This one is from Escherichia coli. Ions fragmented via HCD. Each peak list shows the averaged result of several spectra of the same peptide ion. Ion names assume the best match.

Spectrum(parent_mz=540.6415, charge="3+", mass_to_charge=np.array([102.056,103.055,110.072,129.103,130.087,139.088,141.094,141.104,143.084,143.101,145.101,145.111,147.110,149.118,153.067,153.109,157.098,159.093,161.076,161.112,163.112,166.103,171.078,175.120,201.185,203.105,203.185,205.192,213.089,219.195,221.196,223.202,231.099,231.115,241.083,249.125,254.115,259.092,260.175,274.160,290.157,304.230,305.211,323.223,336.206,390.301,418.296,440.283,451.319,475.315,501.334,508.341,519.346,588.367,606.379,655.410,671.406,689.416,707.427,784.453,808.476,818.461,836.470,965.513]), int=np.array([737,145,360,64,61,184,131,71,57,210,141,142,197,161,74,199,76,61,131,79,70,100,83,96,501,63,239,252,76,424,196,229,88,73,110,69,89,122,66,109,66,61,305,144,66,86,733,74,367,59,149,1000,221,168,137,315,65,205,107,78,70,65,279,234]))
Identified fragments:
102.056	immonium E
305.211	whole tag
390.301	a1
418.296	b1
451.319	y1
501.334	b2-H2O
508.341	y2
519.346	b2
588.367	b3-H2O
606.379	b3
655.410	y3
689.416	b4-H2O
707.427	b4
784.453	y4
808.476	a5
818.461	b5-H2O
836.470	b5
965.513	b6
Putative peptide: [iTRAQ8plex]-LTSTEEFGK[iTRAQ8plex]
Conf.: 99%
Also possible: -
Elemental formula: C58[13C]14H118N16[15N]2O23
Theoretical neutral mass: 1618.9028 Da
Intensity explained: 46%
From protein: Multidrug efflux pump subunit AcrB (acrB, P31224)
Protein positions: 240-248
Organism: Escherichia coli
Order taken from the database: none